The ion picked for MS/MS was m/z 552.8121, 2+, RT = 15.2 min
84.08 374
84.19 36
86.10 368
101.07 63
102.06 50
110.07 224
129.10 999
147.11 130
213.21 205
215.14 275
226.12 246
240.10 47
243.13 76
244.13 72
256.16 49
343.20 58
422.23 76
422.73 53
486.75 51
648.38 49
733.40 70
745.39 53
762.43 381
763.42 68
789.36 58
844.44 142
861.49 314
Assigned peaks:
147.11 → y1+ +K
648.38 → y5+
762.43 → y6+ +N
861.49 → y7+ +V
244.13 → b2+ +DK
343.20 → b3+ +V
129.10 → y1-H2O+
745.39 → y6-NH3+
226.12 → b2-H2O+
844.44 → b7-NH3+
422.23 → b7-H2O++
422.73 → b7-NH3++
84.08 → immonium K-NH3
Interpretation: DKVNTFRPK
Reliability: almost certain, 98%
Alternative assignments: -
Calculated monoisotopic mass: 1103.6087 Da; Share of listed intensity explained: 64%; Bonds covered: 4 of 8; Organism: Dreissena polymorpha; Neutral mass: 1103.610 Da

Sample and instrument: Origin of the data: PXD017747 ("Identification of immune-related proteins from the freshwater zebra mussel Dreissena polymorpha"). Sample species: Dreissena polymorpha. Proteolytic enzyme: trypsin. Analysis was carried out on Q Exactive HF.